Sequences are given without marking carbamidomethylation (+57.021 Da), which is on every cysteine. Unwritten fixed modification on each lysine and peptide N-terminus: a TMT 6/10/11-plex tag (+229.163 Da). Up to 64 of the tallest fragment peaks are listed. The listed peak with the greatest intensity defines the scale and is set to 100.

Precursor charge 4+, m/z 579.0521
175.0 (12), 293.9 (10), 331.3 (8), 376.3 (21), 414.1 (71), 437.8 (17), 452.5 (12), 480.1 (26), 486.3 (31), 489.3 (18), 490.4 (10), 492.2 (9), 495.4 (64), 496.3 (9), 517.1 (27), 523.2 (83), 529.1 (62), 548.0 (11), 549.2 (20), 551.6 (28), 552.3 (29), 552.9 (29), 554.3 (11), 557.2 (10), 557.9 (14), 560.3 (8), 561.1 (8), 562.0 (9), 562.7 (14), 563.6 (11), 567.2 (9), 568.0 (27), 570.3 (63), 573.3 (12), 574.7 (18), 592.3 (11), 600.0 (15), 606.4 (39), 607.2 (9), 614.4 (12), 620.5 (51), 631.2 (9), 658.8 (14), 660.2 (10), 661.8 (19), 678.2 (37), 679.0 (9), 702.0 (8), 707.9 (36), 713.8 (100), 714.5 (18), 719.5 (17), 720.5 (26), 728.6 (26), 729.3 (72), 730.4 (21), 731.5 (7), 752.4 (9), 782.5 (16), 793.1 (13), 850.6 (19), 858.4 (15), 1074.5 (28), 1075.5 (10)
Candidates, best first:
  TPWDETDHIDKINDR (0.99)
Mods: only the fixed ones
Molecular formula: C95[13C]8H159N25[15N]2O33
Calculated mass: 2312.1803 Da
Error: -0.4 ppm
Explained intensity: 55%
Bond coverage: 11 of 14
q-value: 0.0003
Protein: Rho GTPase-activating protein 5 (ARHGAP5, Q13017)
Observed mass: 2312.179 Da
Order not shown by the fragments: P2-W3, I12-D14
Fragment assignments: y1 (175.0), b1 (331.3), y8^3 (414.1), y5^2 (437.8), y9^3 (452.5), y10^3 (486.3), y6^2 (495.4), y4 (517.1), y11^3 or b7-H2O^2 (529.1), y7^2 (552.3), precursor-H2O^4 (574.7), b8^2 (606.4), b3 (614.4), y8^2 (620.5), y9^2 (678.2), b14^3 (713.8), b10^2 (720.5), y10^2 (728.6), b4 (729.3), b4 isotope (730.4), y11^2 (793.1), y12^2 (850.6), b5 (858.4), b7 (1074.5), b7 isotope (1075.5)

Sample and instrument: This one is from Homo sapiens. Digested with trypsin. Acquisition details: instrument Orbitrap Fusion Lumos, fragmentation CID. Low-resolution MS/MS; allow 0.5 m/z on fragment masses.